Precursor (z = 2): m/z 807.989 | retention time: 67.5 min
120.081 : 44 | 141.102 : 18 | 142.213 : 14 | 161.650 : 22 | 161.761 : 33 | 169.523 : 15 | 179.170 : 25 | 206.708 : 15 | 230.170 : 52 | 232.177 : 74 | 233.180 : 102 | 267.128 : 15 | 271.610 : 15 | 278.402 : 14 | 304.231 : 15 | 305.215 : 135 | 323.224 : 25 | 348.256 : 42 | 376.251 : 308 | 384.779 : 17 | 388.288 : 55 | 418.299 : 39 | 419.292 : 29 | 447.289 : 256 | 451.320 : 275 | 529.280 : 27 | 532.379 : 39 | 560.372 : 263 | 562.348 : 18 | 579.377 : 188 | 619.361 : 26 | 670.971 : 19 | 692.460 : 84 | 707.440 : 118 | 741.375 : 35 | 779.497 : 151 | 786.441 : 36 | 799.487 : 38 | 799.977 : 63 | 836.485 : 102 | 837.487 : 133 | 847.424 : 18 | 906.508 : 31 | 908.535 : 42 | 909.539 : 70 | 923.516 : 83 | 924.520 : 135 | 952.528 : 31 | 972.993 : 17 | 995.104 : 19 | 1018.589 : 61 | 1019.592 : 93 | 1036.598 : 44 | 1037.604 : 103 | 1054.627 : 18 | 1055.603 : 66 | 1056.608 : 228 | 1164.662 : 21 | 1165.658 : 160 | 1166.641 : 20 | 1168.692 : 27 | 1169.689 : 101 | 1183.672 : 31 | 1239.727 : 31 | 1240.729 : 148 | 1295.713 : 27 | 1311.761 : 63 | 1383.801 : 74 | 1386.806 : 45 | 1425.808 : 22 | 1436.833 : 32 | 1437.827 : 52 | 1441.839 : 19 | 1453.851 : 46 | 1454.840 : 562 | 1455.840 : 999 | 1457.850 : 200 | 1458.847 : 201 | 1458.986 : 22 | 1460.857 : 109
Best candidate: [TMTpro]-AAIFESIQK[TMTpro]
Estimated confidence: 99%
Mods: a TMTpro tag on the N-terminus and a TMTpro tag on K9; Matched intensity: 36%; Protein match: Cullin-associated NEDD8-dissociated protein 1 (Cand1, Q6ZQ38); Peptide ends: one end was not made by the enzyme
What each peak is: {"imm. F": 120.081, "tag ion": 305.215, "a1": 348.256, "b1": 376.251, "a2": 419.292, "b2": 447.289, "y1": 451.320, "a3": 532.379, "b3": 560.372, "y2-NH3": 562.348, "y2": 579.377, "y3": 692.460, "b4": 707.440, "y4": 779.497, "b5": 836.485, "y5": 908.535, "b6": 923.516, "b7-H2O": 1018.589, "b7": 1036.598, "y6-H2O": 1037.604, "y6": 1055.603, "b8": 1164.662, "y7": 1168.692, "y8": 1239.727}

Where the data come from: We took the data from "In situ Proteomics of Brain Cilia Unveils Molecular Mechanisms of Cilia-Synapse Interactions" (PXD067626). Material from Mus musculus was analysed. The sample: extract: streptavidin-enriched biotinylated proteins; fraction: fraction 9. The sample was digested using trypsin. Fragment ions were generated by HCD.